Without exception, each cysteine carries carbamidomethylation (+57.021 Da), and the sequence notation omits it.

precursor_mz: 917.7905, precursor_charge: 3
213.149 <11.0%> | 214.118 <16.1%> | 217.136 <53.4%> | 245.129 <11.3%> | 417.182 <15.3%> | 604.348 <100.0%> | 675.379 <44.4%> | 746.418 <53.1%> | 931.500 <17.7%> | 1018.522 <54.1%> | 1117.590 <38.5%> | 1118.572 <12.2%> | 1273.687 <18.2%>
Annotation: 604.348 y6, 675.379 y7 +A, 746.418 y8 +A, 931.500 y10 +NA, 1018.522 y11 +S, 1117.590 y12 +V, 1273.687 y14 +GV, 245.129 b2 +MI, 417.182 b4 +DG, 217.136 a2, 214.118 internal NV
Top candidate: MIDGLETGMM[Oxidation]GLNVGVVSNAAAPFGGVK
ID confidence: 45%
Could also be: MIDGLETGM[Oxidation]MGLNVGVVSNAAAPFGGVK, probability 40%; another sequence or form, probability 15%
Positional isomers that this scan does not fully resolve.
Neutral mass: 2750.350 Da

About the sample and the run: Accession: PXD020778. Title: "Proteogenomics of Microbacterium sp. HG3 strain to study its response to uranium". Taxonomy: Microbacterium sp. The sample: strain: HG3. Enzyme: trypsin. Instrument for these spectra: Q Exactive HF.